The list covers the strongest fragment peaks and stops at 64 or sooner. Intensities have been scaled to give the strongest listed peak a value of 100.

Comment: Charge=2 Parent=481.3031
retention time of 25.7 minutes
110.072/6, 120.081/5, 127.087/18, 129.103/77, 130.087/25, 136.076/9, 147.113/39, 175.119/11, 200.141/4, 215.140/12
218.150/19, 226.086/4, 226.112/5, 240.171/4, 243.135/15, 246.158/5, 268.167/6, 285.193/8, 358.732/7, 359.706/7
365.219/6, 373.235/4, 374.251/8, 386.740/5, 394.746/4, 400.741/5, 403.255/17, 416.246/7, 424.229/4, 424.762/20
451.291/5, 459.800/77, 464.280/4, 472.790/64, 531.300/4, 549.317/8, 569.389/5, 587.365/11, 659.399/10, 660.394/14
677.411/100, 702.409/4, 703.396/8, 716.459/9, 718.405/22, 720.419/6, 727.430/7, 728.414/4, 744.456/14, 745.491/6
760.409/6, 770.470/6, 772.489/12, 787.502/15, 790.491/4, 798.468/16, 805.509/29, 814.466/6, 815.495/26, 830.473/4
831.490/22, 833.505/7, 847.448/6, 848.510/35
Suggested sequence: IK[+43.0058]GRVFAK - 0.90
Modifications: carbamylation on K2 | Chemical formula: C44H76N14O10 | Precursor mass error: +4.9 ppm | Explained intensity: 54% | Observed mass: 960.592 Da
Assigned peaks:
- 120.08: imm(F)
- 129.10: y1-H2O
- 130.09: y1-NH3
- 147.11: y1
- 200.14: y2-H2O
- 218.15: y2
- 268.17: b2-NH3
- 285.19: b2
- 365.22: y3
- 416.25: y7-NH3++
- 424.76: y7++
- 472.79: parent-NH3++
- 677.41: y6
- 716.46: a6
- 727.43: b6-NH3
- 744.46: b6
- 798.47: b7-NH3
- 815.50: b7
- 831.49: y7-NH3
- 848.51: y7

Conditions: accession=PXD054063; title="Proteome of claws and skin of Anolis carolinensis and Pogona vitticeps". Organisms in this study: Anolis carolinensis and Pogona vitticeps. Sample details: material: back skin. The digestion used trypsin. MS/MS on Orbitrap Exploris 480, fragmentation by HCD.